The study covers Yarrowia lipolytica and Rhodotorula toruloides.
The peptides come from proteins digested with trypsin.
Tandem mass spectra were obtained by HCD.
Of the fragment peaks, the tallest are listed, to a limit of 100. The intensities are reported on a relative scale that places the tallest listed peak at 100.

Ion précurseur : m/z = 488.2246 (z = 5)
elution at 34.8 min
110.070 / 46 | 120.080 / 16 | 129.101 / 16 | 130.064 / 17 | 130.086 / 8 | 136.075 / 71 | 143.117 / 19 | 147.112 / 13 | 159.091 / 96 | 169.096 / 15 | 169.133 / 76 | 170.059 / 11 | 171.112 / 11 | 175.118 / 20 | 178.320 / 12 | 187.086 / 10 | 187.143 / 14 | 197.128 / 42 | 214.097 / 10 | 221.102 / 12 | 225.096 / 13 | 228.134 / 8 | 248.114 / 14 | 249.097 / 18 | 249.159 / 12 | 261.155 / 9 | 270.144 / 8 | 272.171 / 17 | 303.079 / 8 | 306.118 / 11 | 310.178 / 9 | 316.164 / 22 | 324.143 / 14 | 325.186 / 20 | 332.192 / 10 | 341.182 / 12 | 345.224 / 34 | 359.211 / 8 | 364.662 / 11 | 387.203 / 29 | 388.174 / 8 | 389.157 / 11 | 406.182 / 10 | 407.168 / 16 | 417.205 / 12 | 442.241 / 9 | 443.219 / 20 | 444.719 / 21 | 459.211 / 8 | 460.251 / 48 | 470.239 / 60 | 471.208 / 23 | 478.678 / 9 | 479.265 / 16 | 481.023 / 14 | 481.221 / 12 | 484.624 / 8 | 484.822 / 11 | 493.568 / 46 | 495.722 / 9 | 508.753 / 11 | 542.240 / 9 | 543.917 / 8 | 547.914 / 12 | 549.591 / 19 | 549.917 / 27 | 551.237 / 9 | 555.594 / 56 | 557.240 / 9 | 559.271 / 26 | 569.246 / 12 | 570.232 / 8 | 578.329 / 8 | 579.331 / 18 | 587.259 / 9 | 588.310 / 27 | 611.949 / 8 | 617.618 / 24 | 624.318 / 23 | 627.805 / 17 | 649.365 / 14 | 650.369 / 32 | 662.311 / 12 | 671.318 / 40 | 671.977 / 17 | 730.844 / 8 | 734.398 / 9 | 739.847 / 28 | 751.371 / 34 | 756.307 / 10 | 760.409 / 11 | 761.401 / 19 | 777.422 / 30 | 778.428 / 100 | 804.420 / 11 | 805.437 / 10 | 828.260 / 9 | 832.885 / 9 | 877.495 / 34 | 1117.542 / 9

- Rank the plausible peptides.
  QHGTYWWHSHTGAHYQDGLR
Est. probability: 0.99

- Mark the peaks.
  m/z 175.118: y1
m/z 345.224: y3
m/z 460.251: y4
m/z 588.310: y5
m/z 751.371: y6
m/z 444.719: y7++
m/z 508.753: y9++
m/z 1117.542: y10
m/z 559.271: y10++
m/z 627.805: y11++
m/z 671.318: y12++
m/z 739.847: y13++
m/z 493.568: y13+++
m/z 832.885: y14++
m/z 555.594: y14+++
m/z 617.618: y15+++
m/z 671.977: y16+++
m/z 587.259: b5
m/z 442.241: y4-H2O
m/z 443.219: y4-NH3
m/z 662.311: y12-H2O++
m/z 730.844: y13-H2O++
m/z 248.114: b2-H2O
m/z 249.097: b2-NH3
m/z 306.118: b3-NH3
m/z 406.182: b4-H2O
m/z 407.168: b4-NH3
m/z 569.246: b5-H2O
m/z 570.232: b5-NH3
m/z 756.307: b6-NH3
m/z 471.208: b7-H2O++
m/z 484.624: prec-H2O^5
m/z 484.822: prec-NH3^5
m/z 143.117: internal GL-CO
m/z 171.112: internal GL
m/z 225.096: internal HS
m/z 324.143: internal WH
m/z 110.070: immonium H
m/z 136.075: immonium Y
m/z 159.091: immonium W

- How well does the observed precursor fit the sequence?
  Computed m/z 488.2252, giving -1.2 ppm error.